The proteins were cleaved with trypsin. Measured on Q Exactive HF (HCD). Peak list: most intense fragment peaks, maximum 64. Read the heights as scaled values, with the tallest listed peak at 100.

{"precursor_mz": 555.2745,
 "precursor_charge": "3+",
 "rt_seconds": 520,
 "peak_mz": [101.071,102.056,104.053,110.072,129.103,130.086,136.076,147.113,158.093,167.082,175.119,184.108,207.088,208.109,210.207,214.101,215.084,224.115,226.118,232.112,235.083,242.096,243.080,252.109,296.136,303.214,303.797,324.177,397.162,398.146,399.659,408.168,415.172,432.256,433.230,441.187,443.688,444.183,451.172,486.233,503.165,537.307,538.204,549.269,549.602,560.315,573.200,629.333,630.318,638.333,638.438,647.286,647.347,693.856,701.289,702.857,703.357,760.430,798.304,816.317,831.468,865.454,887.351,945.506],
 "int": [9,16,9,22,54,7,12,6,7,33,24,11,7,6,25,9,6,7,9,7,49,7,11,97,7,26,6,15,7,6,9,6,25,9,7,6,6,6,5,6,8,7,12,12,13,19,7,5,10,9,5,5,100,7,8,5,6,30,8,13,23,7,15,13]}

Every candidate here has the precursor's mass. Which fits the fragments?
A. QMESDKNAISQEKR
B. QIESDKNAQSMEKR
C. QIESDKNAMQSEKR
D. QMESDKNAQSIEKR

Option A.

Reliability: near certain, 99%
Explained peaks: 101.071 = a1; 102.056 = immonium E; 104.053 = immonium M; 158.093 = y1-NH3; 175.119 = y1; 232.112 = a2; 242.096 = b2-H2O; 243.080 = b2-NH3; 303.214 = y2; 324.177 = y5++; 408.168 = b7-H2O++; 432.256 = y3; 443.688 = b8-H2O++; 444.183 = b8-NH3++; 537.307 = y9++; 549.269 = p-H2O+++; 549.602 = p-NH3+++; 560.315 = y4; 573.200 = b5-H2O; 629.333 = y5-H2O; 630.318 = y5-NH3; 638.333 = y11++; 647.347 = y5; 693.856 = y12-H2O++; 701.289 = b6-H2O; 702.857 = y12++; 703.357 = y12++ isotope; 760.430 = y6; 816.317 = b7-NH3; 831.468 = y7; 887.351 = b8-NH3; 945.506 = y8